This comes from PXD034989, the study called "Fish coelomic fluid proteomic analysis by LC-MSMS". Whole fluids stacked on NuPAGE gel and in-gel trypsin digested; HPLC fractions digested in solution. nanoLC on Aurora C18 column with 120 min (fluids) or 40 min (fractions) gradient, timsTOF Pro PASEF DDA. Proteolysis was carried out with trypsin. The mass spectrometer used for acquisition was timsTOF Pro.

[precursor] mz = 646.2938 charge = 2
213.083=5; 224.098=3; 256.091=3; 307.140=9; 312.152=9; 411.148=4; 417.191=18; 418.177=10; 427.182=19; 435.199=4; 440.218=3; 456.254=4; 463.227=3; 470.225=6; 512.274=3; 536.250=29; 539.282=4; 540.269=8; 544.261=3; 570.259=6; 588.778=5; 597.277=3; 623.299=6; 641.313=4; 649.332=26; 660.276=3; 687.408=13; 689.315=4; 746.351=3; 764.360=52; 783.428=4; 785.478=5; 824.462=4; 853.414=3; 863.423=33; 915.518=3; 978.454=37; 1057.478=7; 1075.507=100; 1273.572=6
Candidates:
  DTPDVDLTQC(cam)K - 0.99
Chemical formula: C52H86N14O22S | Calculated mass: 1290.5762 Da | Error: -2.4 ppm | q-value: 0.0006
Annotated peaks:
- 307.140: y2
- 435.199: y3
- 536.250: y4
- 649.332: y5
- 764.360: y6
- 863.423: y7
- 978.454: y8
- 1075.507: y9
- 588.778: y10²⁺
- 417.191: y3-H2O
- 418.177: y3-NH3
- 746.351: y6-H2O
- 1057.478: y9-H2O
- 411.148: b4-H2O
- 427.182: internal PDVD
- 641.313: internal PDVDLT